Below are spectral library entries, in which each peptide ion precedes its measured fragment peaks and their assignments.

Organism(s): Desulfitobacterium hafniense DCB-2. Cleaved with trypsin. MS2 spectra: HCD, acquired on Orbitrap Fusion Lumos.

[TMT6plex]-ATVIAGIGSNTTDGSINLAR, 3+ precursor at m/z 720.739
143.12|6% [internal GI-28] 145.06|2% [internal GS] 158.09|2% [y1-17]
171.08|2% 171.11|4% [internal GI] 175.11|1%
175.12|18% [y1] 178.25|5% 185.09|4%
185.13|2% [internal IA] 188.10|1% [internal NT-28] 196.07|1%
198.09|2% [internal NT-18] 199.07|1% 200.14|2% [internal IN-28]
202.08|3% [internal SN] 216.10|6% [internal NT] 228.14|6% [internal IN]
229.13|3% [y2-17] 230.17|7% [tag ion] 240.14|2%
241.10|3% [internal GSN-18] 242.15|1% [internal IAG] 246.16|8% [y2]
259.11|1% [internal GSN] 260.09|1% [internal DGS] 268.10|2%
273.21|2% [a1] 285.12|1% [internal SNT-18] 288.21|2%
299.17|2% [internal NLA] 301.21|7% [b1] 303.13|2% [internal SNT]
307.71|2% 315.13|1% 315.17|2% [internal SIN]
325.12|2% 327.17|1% 342.14|2%
342.22|2% [y3-17] 343.13|2% 343.23|6%
358.23|2% 359.24|5% [y3] 360.16|2% [internal GSNT]
371.74|3% 372.19|2% [internal IGSN] 374.26|3% [a2]
384.25|1% [b2-18] 402.26|20% [b2] 426.17|2%
456.26|4% [y4-17] 457.30|4% 473.29|11% [y4]
473.33|10% [a3] 477.31|1% 483.32|4% [b3-18]
500.34|1% 501.33|58% [b3] 506.27|1%
541.19|1% 559.20|1% 586.37|6% [y5]
586.42|6% [a4] 614.41|55% [b4] 657.46|2% [a5]
673.40|7% [y6] 685.45|39% [b5] 712.42|2% [y7-18]
713.40|2% [y7-17] 714.48|2% [a6] 730.43|53% [y7]
741.47|2% 742.47|100% [b6] 827.44|2% [y8-18]
827.56|7% [a7] 828.43|1% [y8-17] 845.45|32% [y8]
855.56|14% [b7] 902.48|2% 912.58|9% [b8]
928.49|3% [y9-18] 946.50|30% [y9] 971.62|2% [a9]
981.60|2% [b9-18] 999.61|4% [b9] 1011.53|2%
1029.54|3% [y10-18] 1047.55|13% [y10] 1113.66|2% [b10]
1126.56|1% 1143.58|2% [y11-18] 1144.57|4% [y11-17]
1161.59|6% [y11] 1231.60|3% [y12-17] 1248.63|4% [y12]
1270.62|3% 1287.64|4% [y13-18] 1288.63|8% [y13-17]
1305.65|9% [y13]
P(correct): 0.99

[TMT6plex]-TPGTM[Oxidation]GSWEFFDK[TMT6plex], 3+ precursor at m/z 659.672
102.06|3% [immonium E] 120.08|58% [immonium F] 132.08|9%
159.09|100% [immonium W] 170.06|14% 173.15|4%
176.16|4% 178.25|4% 187.09|7%
205.07|6% [internal M[Oxidation]G] 211.09|8% 216.10|5%
225.10|2% 228.12|6% 230.17|55% [tag ion]
231.11|5% 238.10|2% 238.12|3% [internal PGT-18]
246.13|5% [internal SW-28] 249.13|8% 256.11|4% [internal SW-18]
256.13|2% [internal PGT] 267.15|11% 270.67|3%
271.11|4% 274.09|2% 274.12|6% [internal SW]
284.67|8% 287.19|6% 288.14|4% [internal WE-28]
299.11|16% 303.23|12% [a1] 312.19|5%
313.13|4% 316.13|11% [internal WE] 326.19|2%
331.22|48% [b1] 340.70|2% 358.19|26%
363.71|3% 367.20|6% 376.28|95% [y1]
384.22|5% [y4-18(2+)] 386.70|5% 389.21|2%
393.23|6% [y4(2+)] 395.71|4% 398.22|7%
403.17|4% [internal SWE] 407.22|3% 416.22|4%
421.21|4% 430.22|4% 439.22|3%
460.19|2% [internal GSWE] 465.21|2% 473.30|2% [y2-18]
477.26|2% 485.30|15% [b3] 491.26|12%
491.31|88% [y2] 502.32|4% 509.26|3%
523.26|12% 529.21|4% 542.32|10%
547.22|3% [internal PGTM[Oxidation]GS] 555.78|5% 556.28|5%
558.35|9% [a4] 568.34|34% [b4-18] 586.35|40% [b4]
587.78|3% 610.33|2% 637.31|2%
638.38|93% [y3] 669.38|9% [b5-64] 698.41|2%
715.37|2% [b5-18] 726.41|14% [b6-64] 733.38|17% [b5]
767.43|3% [y4-18] 785.45|86% [y4] 790.40|20% [b6]
795.43|12% 813.44|22% [b7-64] 849.44|14% [a7]
859.43|24% [b7-18] 877.44|46% [b7] 896.48|12% [y5-18]
914.49|26% [y5] 919.38|3% 971.52|6%
999.51|8% 1032.46|2% 1035.52|4%
1063.51|10% 1100.57|10% [y6] 1128.56|8% [b9-64]
1192.56|8% [b9]
P(correct): 0.99

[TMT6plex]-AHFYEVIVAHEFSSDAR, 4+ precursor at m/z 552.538
102.06|5% [immonium E] 110.07|93% [immonium H] 116.07|4%
120.08|100% [immonium F] 136.08|52% [immonium Y] 143.12|8% [internal VA-28]
158.09|9% [y1-17] 166.09|9% 171.11|7% [internal VA]
175.12|19% [y1] 178.25|17% 181.11|5% [internal AH-28]
185.17|13% [internal VI-28] 187.15|7% 201.13|12% [internal EV-28]
205.64|11% 209.11|10% [internal AH] 211.11|5% [internal EV-18]
213.16|13% [internal VI] 215.14|7% 219.64|9% [b2(2+)]
229.12|15% [internal EV] 229.13|6% [y2-17] 230.17|27% [tag ion]
239.12|6% [internal HE-28] 246.16|90% [y2] 246.17|55%
248.65|10% 249.10|4% [internal HE-18] 254.15|15%
265.12|7% [internal YE-28] 267.11|12% [internal HE] 272.16|9%
273.17|11% 273.21|7% [a1] 283.15|9%
293.12|22% [internal YE] 293.17|13% [b3(2+)] 301.21|16% [b1]
301.22|11% 304.16|4% 308.17|7% [internal VAH]
338.15|10% [internal AHE] 342.21|6% [internal EVI] 349.19|6%
358.26|6% 359.26|7% 360.71|9%
369.71|8% 374.71|10% [b4(2+)] 376.28|18%
384.71|7% 392.19|11% [internal YEV] 410.28|17% [a2]
410.79|4% 411.29|5% 425.23|6%
438.27|89% [b2] 439.23|59% [b5(2+)] 448.22|6% [y4]
468.81|4% 474.72|11% [y8(2+)] 474.77|10%
479.76|4% [b6-18(2+)] 482.78|5% 488.76|31% [b6(2+)]
489.37|4% 496.28|7% 510.24|5% [y9(2+)]
535.25|18% [y5] 537.81|5% 545.31|6% [b7(2+)]
557.35|10% [a3] 573.33|5% 574.31|5%
585.34|33% [b3] 629.35|6% 630.35|8%
666.88|4% 682.32|43% [y6] 703.27|4%
727.36|6% 748.41|7% [b4] 759.40|3%
774.31|4% 793.35|6% [y7-18] 811.36|36% [y7]
815.43|4% 859.46|3% 877.45|15% [b5]
945.57|5% 946.57|13% 947.46|4%
948.42|24% [y8] 949.57|9% 976.52|10% [b6]
1019.46|33% [y9] 1089.61|5% [b7] 1118.53|15% [y10]
1231.61|4% [y11]
P(correct): 0.99

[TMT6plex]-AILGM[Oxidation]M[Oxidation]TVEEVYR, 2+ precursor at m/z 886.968
136.08|5% [immonium Y] 158.09|4% [y1-17] 173.15|2%
175.12|22% [y1] 176.16|2% 178.26|3%
186.15|2% 188.16|3% 201.12|2%
206.09|4% 229.12|2% 230.17|37% [tag ion]
235.15|2% 259.09|3% 273.21|22% [a1]
301.21|56% [b1] 321.16|11% [y2-17] 338.19|6% [y2]
358.16|4% [internal VEE] 366.22|2% 375.74|2%
386.30|27% [a2] 413.31|3% 414.30|42% [b2]
417.26|4% 420.23|3% [y3-17] 426.27|2%
437.25|13% [y3] 449.26|2% 466.80|3%
499.39|9% [a3] 527.38|23% [b3] 566.30|15% [y4]
584.40|15% [b4] 620.31|5% 667.44|10% [b5-64]
682.45|2% 695.34|3% [y5] 696.47|7%
719.38|2% 731.44|4% [b5] 750.48|5%
763.37|2% 779.95|2% 787.93|3%
794.41|21% [y6] 800.96|6% 801.94|5%
809.96|19% 813.96|3% 814.48|2% [b6-64]
822.97|100% 833.51|2% 833.94|3%
847.46|9% 849.42|7% 851.53|8%
854.97|12% [precursor-64(2+)] 862.44|4% 864.42|2%
878.43|3% [y7-17] 895.46|14% [y7] 903.43|16%
915.52|3% [b7-64] 921.44|2% 932.58|2%
950.47|2% 950.60|3% 952.48|2%
978.50|13% [y8-64] 1004.48|3% 1018.49|3%
1033.50|4% 1035.52|3% 1061.53|8%
1074.53|2% 1079.64|7% 1092.54|4%
1118.56|36% 1146.55|2% 1167.53|2%
1182.55|4% [y10-64] 1187.61|2% 1205.63|4%
1208.68|9% 1231.64|34% 1272.68|3% [b10-64]
1295.64|3% [y11-64] 1307.75|3% 1318.71|2%
1344.72|19% 1415.76|10% 1460.78|2%
1461.78|3% 1464.79|2% 1469.78|3%
1472.79|2% 1486.80|20% 1487.80|25%
1489.81|16%
P(correct): 0.99

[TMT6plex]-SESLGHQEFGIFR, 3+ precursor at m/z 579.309
101.07|4% [immonium Q] 110.07|68% [immonium H] 116.07|1%
120.08|13% [immonium F] 143.12|2% 155.09|4%
158.09|6% [y1-17] 167.09|9% [internal GH-28] 175.12|19% [y1]
178.06|2% 178.25|1% 190.10|6%
195.09|7% [internal GH] 205.10|1% [internal FG] 212.11|2%
230.12|2% [internal QE-28] 230.17|6% [tag ion] 240.10|2% [internal QE-18]
241.08|2% 249.10|2% 249.13|1%
258.11|3% [internal QE] 259.11|3% 262.16|1%
266.13|4% [internal HQ] 288.14|1% 289.21|1% [a1]
305.16|15% [y2-17] 317.21|4% [b1] 318.18|3% [internal FGI]
322.19|7% [y2] 323.15|2% [internal GHQ] 334.14|4% [internal EFG]
388.15|3% 398.73|1% 401.22|2%
405.18|1% [internal QEF] 406.73|12% 418.25|5% [a2]
419.23|1% 420.24|1% 420.73|9% [b6(2+)]
429.24|13% 435.28|3% [y3] 439.73|3% [y7-18(2+)]
444.19|2% 445.18|4% 446.25|17% [b2]
462.20|2% [internal QEFG] 470.76|3% 475.27|2% [y4-17]
475.75|2% [b7-18(2+)] 484.76|11% [b7(2+)] 492.30|17% [y4]
499.75|7% 505.29|9% [a3] 515.27|6% [b3-18]
517.27|3% [y8(2+)] 517.77|4% [y8(2+) 13C] 526.77|2%
528.26|1% 528.76|1% 530.27|2%
533.28|41% [b3] 535.28|2% 537.77|1%
540.77|2% [b8-17(2+)] 549.28|7% [b8(2+)] 567.97|1%
573.64|4% [precursor-17(3+)] 573.97|10% 600.36|1%
609.32|1% 618.37|16% [a4] 622.34|2% [y5-17]
628.36|4% [b4-18] 639.37|33% [y5] 642.82|3% [b10-17(2+)]
643.32|3% [b10-17(2+) 13C] 646.37|28% [b4] 651.33|3% [b10(2+)]
651.83|5% 659.40|3% 663.40|2%
675.40|5% [a5] 685.38|2% [b5-18] 702.39|3%
703.39|100% [b5] 750.40|5% [y6-18] 768.41|34% [y6]
796.46|1% 812.46|8% [a6] 840.45|9% [b6]
861.44|2% 878.46|6% [y7-18] 879.45|17% [y7-17]
896.47|36% [y7] 1033.53|3% [y8] 1034.53|3% [y8 13C]
1090.55|5% [y9]
P(correct): 0.99